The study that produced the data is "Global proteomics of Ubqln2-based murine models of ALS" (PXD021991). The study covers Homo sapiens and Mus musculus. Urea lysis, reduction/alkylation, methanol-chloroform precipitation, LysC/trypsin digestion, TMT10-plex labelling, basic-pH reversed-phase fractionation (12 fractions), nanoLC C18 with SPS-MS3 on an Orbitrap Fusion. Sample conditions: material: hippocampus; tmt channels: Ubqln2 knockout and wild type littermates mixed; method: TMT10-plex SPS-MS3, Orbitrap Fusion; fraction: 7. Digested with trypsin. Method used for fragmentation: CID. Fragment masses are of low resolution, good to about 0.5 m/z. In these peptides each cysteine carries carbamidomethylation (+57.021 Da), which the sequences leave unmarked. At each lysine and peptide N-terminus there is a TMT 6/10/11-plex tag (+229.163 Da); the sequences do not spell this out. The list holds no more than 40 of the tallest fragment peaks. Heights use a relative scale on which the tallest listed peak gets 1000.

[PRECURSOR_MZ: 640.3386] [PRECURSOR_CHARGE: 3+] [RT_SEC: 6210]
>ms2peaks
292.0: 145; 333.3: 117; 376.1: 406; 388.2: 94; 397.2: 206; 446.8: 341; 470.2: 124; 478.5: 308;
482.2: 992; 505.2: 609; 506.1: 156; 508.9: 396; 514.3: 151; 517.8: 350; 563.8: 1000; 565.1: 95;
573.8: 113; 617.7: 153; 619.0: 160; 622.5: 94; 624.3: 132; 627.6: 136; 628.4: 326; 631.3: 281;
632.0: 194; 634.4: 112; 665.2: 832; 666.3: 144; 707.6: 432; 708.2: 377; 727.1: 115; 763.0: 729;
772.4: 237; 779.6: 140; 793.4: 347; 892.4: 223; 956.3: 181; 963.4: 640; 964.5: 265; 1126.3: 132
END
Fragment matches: 333.3: y3++, 376.1: y1, 397.2: y4++, 446.8: b6++, 482.2: b7++, 505.2: y2, 506.1: y2 M+1, 514.3: y6++, 563.8: b8++, 627.6: b9++, 634.4: precursor-H2O+++, 665.2: y3, 666.3: y3 M+1, 707.6: b10++, 772.4: b11++, 793.4: y4, 892.4: b6, 956.3: y5, 963.4: b7, 964.5: b7 M+1, 1126.3: b8
Ranking:
#1 TTAEFLAYQCEK	near certain
Modified residues: only the fixed ones; Theoretical neutral mass: 1917.9912 Da; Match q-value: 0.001; Neutral mass: 1917.994 Da; Termini: one end was not made by the enzyme